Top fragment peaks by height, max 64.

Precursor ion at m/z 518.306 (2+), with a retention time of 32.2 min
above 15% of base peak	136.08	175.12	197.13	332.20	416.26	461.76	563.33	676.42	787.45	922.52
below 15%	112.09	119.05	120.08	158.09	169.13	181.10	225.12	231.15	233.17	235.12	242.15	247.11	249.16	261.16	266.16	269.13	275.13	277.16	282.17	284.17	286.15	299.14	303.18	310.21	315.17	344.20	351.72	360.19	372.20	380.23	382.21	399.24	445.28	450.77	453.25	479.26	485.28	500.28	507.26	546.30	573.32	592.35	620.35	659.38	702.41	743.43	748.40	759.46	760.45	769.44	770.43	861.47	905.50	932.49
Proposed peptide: IYT(-h2o)LFLQR [90%]
Modifications: dehydration on T3 | Calculated monoisotopic mass: 1034.5913 Da | Cleavages seen: 7 of 7 | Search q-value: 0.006 | Protein match: Triacylglycerol hydrolase DDHD2 (DDHD2, O94830) | Precursor neutral mass: 1034.597 Da | Residues whose order the peaks leave open: none
Ion assignments:
immonium R-NH3 112.09
immonium F 120.08
immonium Y 136.08
y1-NH3 158.09
internal T(-h2o)L-CO 169.13
y1 175.12
internal T(-h2o)L 197.13
internal LF-CO 233.17
internal LQ 242.15
internal YT(-h2o) 247.11
a2 249.16
internal LF 261.16
b2 277.16
y4++ 282.17
y2-NH3 286.15
y2 303.18
a3 332.20
internal T(-h2o)LF 344.20
b3 360.19
y6++ 380.23
y3-NH3 399.24
y3 416.26
y7-NH3++ 453.25
y7++ 461.76
internal YT(-h2o)LF 507.26
y4-NH3 546.30
y4 563.33
a5 592.35
b5 620.35
y5 676.42
y6 759.46
y7-NH3 905.50
y7 922.52

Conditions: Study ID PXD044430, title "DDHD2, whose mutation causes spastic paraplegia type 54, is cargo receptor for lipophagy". Sample: Homo sapiens. The sample: strain: 293T; material: cell lysate; genotype: FLAG-DDHD2 overexpression; treatment: oleic acid; extract: anti-FLAG immunoprecipitation. Peptides were produced with trypsin as the protease. Fragmentation was carried out by HCD, with Orbitrap Fusion Lumos as the instrument.